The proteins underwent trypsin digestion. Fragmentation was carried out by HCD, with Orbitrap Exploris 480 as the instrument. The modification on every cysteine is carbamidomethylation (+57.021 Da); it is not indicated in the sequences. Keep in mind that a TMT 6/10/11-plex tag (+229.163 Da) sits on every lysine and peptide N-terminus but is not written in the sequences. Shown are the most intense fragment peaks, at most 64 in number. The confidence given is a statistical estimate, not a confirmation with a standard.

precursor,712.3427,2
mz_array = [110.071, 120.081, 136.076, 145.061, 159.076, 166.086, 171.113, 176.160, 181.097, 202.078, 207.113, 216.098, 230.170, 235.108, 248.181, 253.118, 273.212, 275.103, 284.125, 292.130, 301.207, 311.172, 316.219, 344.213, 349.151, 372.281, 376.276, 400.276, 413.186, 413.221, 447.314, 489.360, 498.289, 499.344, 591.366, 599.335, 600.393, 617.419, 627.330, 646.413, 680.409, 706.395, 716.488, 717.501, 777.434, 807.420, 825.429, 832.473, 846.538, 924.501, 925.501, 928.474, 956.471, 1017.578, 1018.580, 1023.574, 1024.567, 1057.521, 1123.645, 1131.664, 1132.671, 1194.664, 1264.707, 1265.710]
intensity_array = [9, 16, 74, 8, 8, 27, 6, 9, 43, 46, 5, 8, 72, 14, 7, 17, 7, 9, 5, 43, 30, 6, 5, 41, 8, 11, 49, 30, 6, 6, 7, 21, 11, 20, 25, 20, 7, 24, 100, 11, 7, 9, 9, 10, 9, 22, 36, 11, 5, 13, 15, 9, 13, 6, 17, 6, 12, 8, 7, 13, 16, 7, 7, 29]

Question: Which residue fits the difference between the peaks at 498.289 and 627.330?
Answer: For a gap of 129.041, the match is glutamate (E), with residue mass 129.043.

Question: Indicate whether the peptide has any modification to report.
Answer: No, none.

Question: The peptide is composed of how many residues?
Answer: Number of residues: 12.

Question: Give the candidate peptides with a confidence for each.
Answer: NPGEPTMTGGSF
Probability: 99%

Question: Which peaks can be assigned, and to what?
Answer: 120.081 -> imm F | 166.086 -> y1 | 216.098 -> internal TGG | 230.170 -> whole tag | 235.108 -> y2-H2O | 253.118 -> y2 | 284.125 -> internal PGE | 292.130 -> y3-H2O | 316.219 -> a1 | 344.213 -> b1 | 349.151 -> y4-H2O | 498.289 -> b3 | 599.335 -> a4 | 627.330 -> b4 | 807.420 -> b6-H2O | 825.429 -> b6 | 928.474 -> a7 | 956.471 -> b7 | 1057.521 -> b8

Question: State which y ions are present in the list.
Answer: y1 and y2.

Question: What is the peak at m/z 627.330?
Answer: The peak at m/z 627.330 belongs to b4, i.e. the first 4 residues (NPGE), charge 1+.